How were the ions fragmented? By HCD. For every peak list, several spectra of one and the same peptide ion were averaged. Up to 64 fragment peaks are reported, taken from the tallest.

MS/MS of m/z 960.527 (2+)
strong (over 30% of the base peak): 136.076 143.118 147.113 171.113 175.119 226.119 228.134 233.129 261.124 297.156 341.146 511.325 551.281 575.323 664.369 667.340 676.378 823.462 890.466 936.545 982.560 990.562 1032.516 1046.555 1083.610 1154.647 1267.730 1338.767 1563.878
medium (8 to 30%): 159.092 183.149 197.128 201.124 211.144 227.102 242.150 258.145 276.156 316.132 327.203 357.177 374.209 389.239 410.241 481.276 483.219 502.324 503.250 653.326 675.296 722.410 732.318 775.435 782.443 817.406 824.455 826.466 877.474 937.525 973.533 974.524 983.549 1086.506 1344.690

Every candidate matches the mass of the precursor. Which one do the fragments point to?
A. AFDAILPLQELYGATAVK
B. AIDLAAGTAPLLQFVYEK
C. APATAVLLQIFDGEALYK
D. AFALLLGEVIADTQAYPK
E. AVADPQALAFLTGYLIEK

E, AVADPQALAFLTGYLIEK. How many b and y ions does each candidate match? 1 for A, 2 for B, 1 for C, 1 for D and 17 for E.

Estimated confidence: 99%
Assigned peaks:
- imm Y, 136.076
- a2, 143.118
- y1, 147.113
- b2, 171.113
- b3, 242.150
- y2-H2O, 258.145
- y2, 276.156
- internal PQA, 297.156
- internal DPQ, 341.146
- b4, 357.177
- y3, 389.239
- internal PQAL, 410.241
- internal PQALA, 481.276
- y4, 502.324
- b7, 653.326
- y6, 722.410
- y14(2+), 782.443
- y7, 823.462
- y7 iso1, 824.455
- y8, 936.545
- y9, 1083.610
- y10, 1154.647
- y11, 1267.730
- y12, 1338.767
- y14, 1563.878